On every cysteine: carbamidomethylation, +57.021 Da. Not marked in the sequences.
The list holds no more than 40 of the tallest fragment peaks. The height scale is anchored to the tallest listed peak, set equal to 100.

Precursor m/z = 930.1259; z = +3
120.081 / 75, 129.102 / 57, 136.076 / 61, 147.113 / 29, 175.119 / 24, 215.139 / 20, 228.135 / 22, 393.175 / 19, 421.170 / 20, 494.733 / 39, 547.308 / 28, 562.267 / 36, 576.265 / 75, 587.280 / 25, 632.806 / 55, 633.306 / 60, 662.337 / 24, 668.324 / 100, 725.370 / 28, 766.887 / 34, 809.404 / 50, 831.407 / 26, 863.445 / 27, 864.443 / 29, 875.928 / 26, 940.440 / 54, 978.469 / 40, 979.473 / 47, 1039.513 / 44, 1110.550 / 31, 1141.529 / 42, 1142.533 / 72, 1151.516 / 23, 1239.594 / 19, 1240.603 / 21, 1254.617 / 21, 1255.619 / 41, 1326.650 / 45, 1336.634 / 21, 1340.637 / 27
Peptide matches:
1) IDQGHHAGTAYLALTEAVMFDSAIEK (99%)
PTMs: none | Molecular formula: C123H190N32O40S | Calculated mass: 2787.3538 Da | Precursor error: +0.7 ppm | Backbone bonds with an ion: 13 of 25 | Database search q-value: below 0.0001 | Source protein: Alkaline phosphatase (Alpi, F8VPQ6) | Residues: 335-360 | Observed mass: 2787.356 Da
Interpreted peaks:
120.081 / 75 "immonium F", 129.102 / 57 "y1-H2O", 136.076 / 61 "immonium Y", 147.113 / 29 "y1", 175.119 / 24 "n/a", 215.139 / 20 "LT internal", 228.135 / 22 "n/a", 393.175 / 19 "GTAY internal", 421.170 / 20 "FDSA internal", 494.733 / 39 "b10++", 547.308 / 28 "y5", 562.267 / 36 "n/a", 576.265 / 75 "b11++", 587.280 / 25 "n/a", 632.806 / 55 "b12++", 633.306 / 60 "b12++ 13C", 662.337 / 24 "y6", 668.324 / 100 "b13++", 725.370 / 28 "n/a", 766.887 / 34 "n/a", 809.404 / 50 "y7", 831.407 / 26 "b16-NH3++", 863.445 / 27 "n/a", 864.443 / 29 "n/a", 875.928 / 26 "n/a", 940.440 / 54 "y8", 978.469 / 40 "n/a", 979.473 / 47 "n/a", 1039.513 / 44 "y9", 1110.550 / 31 "y10", 1141.529 / 42 "n/a", 1142.533 / 72 "n/a", 1151.516 / 23 "b11", 1239.594 / 19 "y11", 1240.603 / 21 "y11 13C", 1254.617 / 21 "n/a", 1255.619 / 41 "n/a", 1326.650 / 45 "n/a", 1336.634 / 21 "n/a", 1340.637 / 27 "y12"

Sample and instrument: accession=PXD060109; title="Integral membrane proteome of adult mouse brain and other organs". The sample was taken from Mus musculus. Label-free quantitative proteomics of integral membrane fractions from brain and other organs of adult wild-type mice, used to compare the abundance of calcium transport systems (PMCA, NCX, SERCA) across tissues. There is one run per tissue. Recorded for this sample: genotype: wild type; material: intestine; extract: integral membrane fraction (carbonate-extracted); time: adult. Digestion was done with trypsin.